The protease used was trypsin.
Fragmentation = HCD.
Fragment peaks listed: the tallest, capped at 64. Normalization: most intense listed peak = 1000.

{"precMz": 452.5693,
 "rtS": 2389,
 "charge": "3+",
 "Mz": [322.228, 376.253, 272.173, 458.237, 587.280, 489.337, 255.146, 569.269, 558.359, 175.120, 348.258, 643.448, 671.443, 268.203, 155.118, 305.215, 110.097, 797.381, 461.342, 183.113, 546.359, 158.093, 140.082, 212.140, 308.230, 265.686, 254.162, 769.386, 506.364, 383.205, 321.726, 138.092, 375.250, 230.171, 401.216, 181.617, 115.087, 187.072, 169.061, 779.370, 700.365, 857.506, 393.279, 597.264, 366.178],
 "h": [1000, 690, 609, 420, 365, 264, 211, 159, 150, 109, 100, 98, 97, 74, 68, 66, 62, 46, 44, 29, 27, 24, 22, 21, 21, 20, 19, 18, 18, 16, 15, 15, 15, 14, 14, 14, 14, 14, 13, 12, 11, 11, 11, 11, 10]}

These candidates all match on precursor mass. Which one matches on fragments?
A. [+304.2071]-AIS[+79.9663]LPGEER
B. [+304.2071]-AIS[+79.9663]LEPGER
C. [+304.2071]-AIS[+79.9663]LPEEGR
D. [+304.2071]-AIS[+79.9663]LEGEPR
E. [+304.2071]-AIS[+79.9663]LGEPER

Best fit: D
Compare the matched b and y ions: 5 for A, 6 for B, 5 for C, 8 for D and 6 for E.

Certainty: very strong, 99%
Identified fragments: 158.09 y1-NH3, 169.06 int. EG-H2O, 175.12 y1, 187.07 int. EG, 254.16 y2-H2O, 255.15 y2-NH3, 272.17 y2, 305.22 tag ion, 348.26 a1, 376.25 b1, 383.21 y3-H2O, 401.22 y3, 458.24 y4, 461.34 a2, 489.34 b2, 558.36 b3-H3PO4, 569.27 y5-H2O, 587.28 y5, 671.44 b4-H3PO4, 700.37 y6, 769.39 y7-H3PO4, 857.51 b6-H3PO4